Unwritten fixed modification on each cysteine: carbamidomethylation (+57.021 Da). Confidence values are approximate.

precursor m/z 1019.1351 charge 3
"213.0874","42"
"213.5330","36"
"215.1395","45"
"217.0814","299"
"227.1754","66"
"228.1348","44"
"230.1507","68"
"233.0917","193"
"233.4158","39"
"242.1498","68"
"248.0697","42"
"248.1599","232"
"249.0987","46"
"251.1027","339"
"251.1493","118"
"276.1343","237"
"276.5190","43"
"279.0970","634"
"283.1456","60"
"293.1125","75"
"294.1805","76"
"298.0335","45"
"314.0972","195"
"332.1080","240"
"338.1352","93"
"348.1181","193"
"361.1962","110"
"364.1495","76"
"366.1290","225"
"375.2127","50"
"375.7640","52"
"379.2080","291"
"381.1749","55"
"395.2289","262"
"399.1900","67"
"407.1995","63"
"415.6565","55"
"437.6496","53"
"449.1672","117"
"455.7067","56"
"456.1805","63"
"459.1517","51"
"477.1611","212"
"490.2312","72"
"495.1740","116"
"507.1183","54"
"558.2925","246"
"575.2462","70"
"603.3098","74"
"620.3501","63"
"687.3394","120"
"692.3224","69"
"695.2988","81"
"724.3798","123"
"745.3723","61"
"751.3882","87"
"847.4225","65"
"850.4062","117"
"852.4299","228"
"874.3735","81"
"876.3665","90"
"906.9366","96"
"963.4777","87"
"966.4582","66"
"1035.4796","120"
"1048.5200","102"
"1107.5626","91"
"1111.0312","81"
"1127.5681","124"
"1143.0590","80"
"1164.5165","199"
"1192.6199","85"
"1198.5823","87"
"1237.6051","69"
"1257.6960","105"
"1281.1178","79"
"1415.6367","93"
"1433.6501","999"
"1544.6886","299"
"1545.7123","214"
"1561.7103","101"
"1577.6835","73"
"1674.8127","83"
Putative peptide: YDSEFQTMLQHLQPTAENAYEYFTK as its M+1 isotope
Est. probability: 90%
Next best: n/a
PTMs: none
Elemental formula: C138H196N32O45S
Theoretical neutral mass: 3053.3753 Da
Share of listed intensity explained: 62%
Bonds covered: 14 of 24
Protein's organism: Homo sapiens
Neutral mass: 3054.383 Da (M+1 peak)
Residues the ladder does not order: Y1-D2, F5-Q6, T7-H11, P14-A16, N18-A19, T24-K25
Fragment ions: 248.1599 -> y2, 395.2289 -> y3, 558.2925 -> y4, 687.3394 -> y5, 850.4062 -> y6, 1035.4796 -> y8, 1164.5165 -> y9, 1433.6501 -> y12, 1561.7103 -> y13, 1674.8127 -> y14, 1143.0590 -> y19²⁺, 279.0970 -> b2, 366.1290 -> b3, 495.1740 -> b4, 230.1507 -> y2-H2O, 1415.6367 -> y12-H2O, 1544.6886 -> y13-NH3, 1198.5823 -> y20-NH3²⁺, 348.1181 -> b3-H2O, 477.1611 -> b4-H2O, 251.1027 -> a2, 338.1352 -> a3, 217.0814 -> int SE, 242.1498 -> int LQ, 251.1493 -> int HL, 276.1343 -> int FQ, 293.1125 -> int YE, 314.0972 -> int DSE-H2O, 332.1080 -> int DSE, 364.1495 -> int SEF, 379.2080 -> int LQH, 399.1900 -> int PTAE

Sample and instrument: Sample from Homo sapiens. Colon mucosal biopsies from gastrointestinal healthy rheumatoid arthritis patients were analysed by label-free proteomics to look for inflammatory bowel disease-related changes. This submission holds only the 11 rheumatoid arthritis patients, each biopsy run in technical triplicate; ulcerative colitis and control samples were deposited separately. Sample conditions: material: colon mucosa biopsy; clinical group: rheumatoid arthritis, gastrointestinal healthy; method: label-free LC-MS/MS, Q Exactive Plus, positive DDA. Digestion: trypsin. Dissociation method: HCD.